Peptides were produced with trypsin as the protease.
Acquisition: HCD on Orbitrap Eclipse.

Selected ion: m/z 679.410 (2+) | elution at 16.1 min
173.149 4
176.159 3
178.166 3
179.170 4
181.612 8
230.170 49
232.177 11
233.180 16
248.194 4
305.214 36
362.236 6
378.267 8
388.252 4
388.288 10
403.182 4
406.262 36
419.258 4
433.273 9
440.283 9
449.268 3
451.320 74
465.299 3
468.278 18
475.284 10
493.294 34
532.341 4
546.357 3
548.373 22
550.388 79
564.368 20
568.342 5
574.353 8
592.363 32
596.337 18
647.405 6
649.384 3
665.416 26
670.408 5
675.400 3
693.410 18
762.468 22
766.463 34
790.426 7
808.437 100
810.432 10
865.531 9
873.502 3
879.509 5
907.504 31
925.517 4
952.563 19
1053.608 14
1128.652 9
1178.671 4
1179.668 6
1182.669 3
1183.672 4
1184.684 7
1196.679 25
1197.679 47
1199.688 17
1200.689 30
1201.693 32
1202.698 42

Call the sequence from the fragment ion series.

Precursor m/z 679.410 at 2+ works out to 1356.805 Da neutral mass.

The y ions, taken from the C-terminus, build up from water plus a proton (19.018):
y1 451.320: +432.302 = K(+304.21)
y2 550.388: +99.068 = V
y3 665.416: +115.028 = D
y4 766.463: +101.047 = T
y5 865.531: +99.068 = V
y6 952.563: +87.032 = S
Gap between the last y ion and the whole peptide (MH+): 405.25 = T with the terminal +304.21

We read the b series from the N-terminus, starting from a proton (1.007):
b1 406.262: +405.255 = T with the terminal +304.21
b2 493.294: +87.032 = S
b3 592.363: +99.069 = V
b4 693.410: +101.047 = T
b5 808.437: +115.027 = D
b6 907.504: +99.067 = V
Taking water and the last b ion from MH+ leaves 432.30 = K(+304.21)

The matching sequence is [TMTpro]-TSVTDVK[TMTpro], which has a calculated mass of 1356.811 Da.

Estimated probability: 99%
Fragment annotation: y1 at 451.320; y2 at 550.388; y3 at 665.416; y4 at 766.463; y5 at 865.531; y5^2 at 433.273; y6 at 952.563; b1 at 406.262; b2 at 493.294; b3 at 592.363; b4 at 693.410; b5 at 808.437; b6 at 907.504; y3-H2O at 647.405; b2-H2O at 475.284; b3-H2O at 574.353; b4-H2O at 675.400; b5-H2O at 790.426; a1 at 378.267; a2 at 465.299; a3 at 564.368; a6 at 879.509; parent-H2O^2 at 670.408; internal SVTD at 403.182; intact tag at 305.214